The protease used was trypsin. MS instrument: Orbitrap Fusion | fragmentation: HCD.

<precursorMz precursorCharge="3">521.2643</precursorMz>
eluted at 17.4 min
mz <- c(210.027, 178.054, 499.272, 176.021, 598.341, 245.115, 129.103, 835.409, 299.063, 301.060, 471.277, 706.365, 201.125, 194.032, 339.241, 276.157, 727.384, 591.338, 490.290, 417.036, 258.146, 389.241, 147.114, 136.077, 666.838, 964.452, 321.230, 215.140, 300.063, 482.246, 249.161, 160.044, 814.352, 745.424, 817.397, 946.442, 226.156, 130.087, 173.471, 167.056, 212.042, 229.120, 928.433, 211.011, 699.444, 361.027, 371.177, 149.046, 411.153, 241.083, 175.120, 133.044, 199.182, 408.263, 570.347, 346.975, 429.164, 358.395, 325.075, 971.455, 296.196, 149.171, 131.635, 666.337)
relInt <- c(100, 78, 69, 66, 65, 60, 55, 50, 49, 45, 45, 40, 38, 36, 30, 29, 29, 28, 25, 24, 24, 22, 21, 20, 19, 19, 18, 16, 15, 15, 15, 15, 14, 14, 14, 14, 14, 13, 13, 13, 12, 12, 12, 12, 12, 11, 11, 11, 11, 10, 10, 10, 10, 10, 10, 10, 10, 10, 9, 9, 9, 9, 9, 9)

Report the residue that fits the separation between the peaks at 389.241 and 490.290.
A residue mass of 101.048, that of threonine (T), matches the observed gap of 101.049.

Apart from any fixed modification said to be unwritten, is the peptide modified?
Yes, the peptide carries carbamidomethylation on C4.

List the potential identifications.
1. KPIC(+57.02)VEEDTTIEK: secure

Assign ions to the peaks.
129.103 is y(1)-H2O, 130.087 is y(1)-NH3, 133.044 is immonium C(cam), 147.114 is y(1), 226.156 is b(2), 258.146 is y(2)-H2O, 276.157 is y(2), 321.230 is b(3)-H2O, 339.241 is b(3), 371.177 is internal PIC(+57.02), 389.241 is y(3), 471.277 is a(4), 482.246 is b(4)-NH3, 490.290 is y(4), 499.272 is b(4), 570.347 is a(5), 591.338 is y(5), 598.341 is b(5), 706.365 is y(6), 727.384 is b(6), 817.397 is y(7)-H2O, 835.409 is y(7), 946.442 is y(8)-H2O, 964.452 is y(8), 971.455 is b(8)

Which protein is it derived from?
Putative inosine-5'-monophosphate dehydrogenase related protein II (PAB2191, Q1Q1N9, Kuenenia stuttgartiensis), residues 80 to 92.